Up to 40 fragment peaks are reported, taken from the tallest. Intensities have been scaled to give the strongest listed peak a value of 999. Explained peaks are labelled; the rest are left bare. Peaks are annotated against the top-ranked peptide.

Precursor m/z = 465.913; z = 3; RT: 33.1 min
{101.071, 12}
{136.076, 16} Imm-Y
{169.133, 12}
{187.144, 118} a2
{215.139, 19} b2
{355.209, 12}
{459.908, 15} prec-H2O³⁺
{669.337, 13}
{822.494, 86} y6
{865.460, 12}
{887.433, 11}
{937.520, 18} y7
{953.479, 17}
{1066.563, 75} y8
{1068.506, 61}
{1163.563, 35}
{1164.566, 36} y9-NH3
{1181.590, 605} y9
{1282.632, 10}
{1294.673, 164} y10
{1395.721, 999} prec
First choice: TLDEDSRRKYL
Estimated probability: 70%
Not ruled out: LTLDEDSRRKY, probability 25%
More than one sequence is compatible with the scan.

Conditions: Source species: Homo sapiens. Experimental condition: run type: fraction series; strain: SK-N-MC expressing HLA-A*02:01; material: cells; health: Ewing sarcoma; treatment: untreated; extract: HLA class I peptides (bb7.2 immunoprecipitation); fraction: 5. No protease digestion was performed before the peptides were measured. Analysis was carried out on Orbitrap Fusion.